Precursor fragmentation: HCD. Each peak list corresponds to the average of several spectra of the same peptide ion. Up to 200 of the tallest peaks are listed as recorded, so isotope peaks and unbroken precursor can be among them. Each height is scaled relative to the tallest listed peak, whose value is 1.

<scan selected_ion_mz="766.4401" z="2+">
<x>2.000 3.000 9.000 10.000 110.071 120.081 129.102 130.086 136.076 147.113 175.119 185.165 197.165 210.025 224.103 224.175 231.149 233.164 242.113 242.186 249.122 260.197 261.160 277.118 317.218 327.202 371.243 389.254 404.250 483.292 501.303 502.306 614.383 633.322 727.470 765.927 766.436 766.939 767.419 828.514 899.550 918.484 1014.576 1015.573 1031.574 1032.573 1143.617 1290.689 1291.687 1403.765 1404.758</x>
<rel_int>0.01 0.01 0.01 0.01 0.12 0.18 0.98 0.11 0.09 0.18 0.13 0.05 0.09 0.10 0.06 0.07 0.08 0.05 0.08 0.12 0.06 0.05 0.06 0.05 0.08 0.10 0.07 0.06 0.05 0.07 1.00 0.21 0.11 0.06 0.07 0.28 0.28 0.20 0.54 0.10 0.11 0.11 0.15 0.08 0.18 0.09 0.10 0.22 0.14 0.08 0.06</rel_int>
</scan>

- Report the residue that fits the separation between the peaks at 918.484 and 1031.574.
  It works out to 113.090, which fits leucine or isoleucine (L/I) (residue mass 113.084).

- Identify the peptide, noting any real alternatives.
  KLFEDATLIPSGLK (confidence 0.99)

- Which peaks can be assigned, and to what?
  - 120.081: imm(F)
- 129.102: y1-H2O
- 130.086: y1-NH3
- 147.113: y1
- 224.103: internal-PSG-H2O
- 224.175: b2-H2O
- 233.164: internal-LF-CO
- 242.113: internal-PSG
- 242.186: b2
- 249.122: internal-FE-CO
- 260.197: y2
- 261.160: internal-LF
- 277.118: internal-FE
- 317.218: y3
- 371.243: b3-H2O
- 389.254: b3
- 404.250: y4
- 483.292: y5-H2O
- 501.303: y5
- 502.306: y5 isotope
- 614.383: y6
- 633.322: b5
- 727.470: y7
- 766.436: parent²⁺
- 766.939: parent²⁺ isotope
- 828.514: y8
- 899.550: y9
- 918.484: b8
- 1014.576: y10
- 1015.573: y10 isotope
- 1031.574: b9
- 1032.573: b9 isotope
- 1143.617: y11
- 1290.689: y12
- 1291.687: y12 isotope
- 1403.765: y13
- 1404.758: y13 isotope

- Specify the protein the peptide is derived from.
  Stress response kinase A (srkA, P0C0K3), residues 158 to 171.

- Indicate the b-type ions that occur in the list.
  b2, b3, b5, b8 and b9.

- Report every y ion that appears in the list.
  y1, y2, y3, y4, y5, y6, y7, y8, y9, y10, y11, y12 and y13.

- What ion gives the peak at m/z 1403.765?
  That's y13 at m/z 1403.765, in other words the last 13 residues (LFEDATLIPSGLK), charge 1+.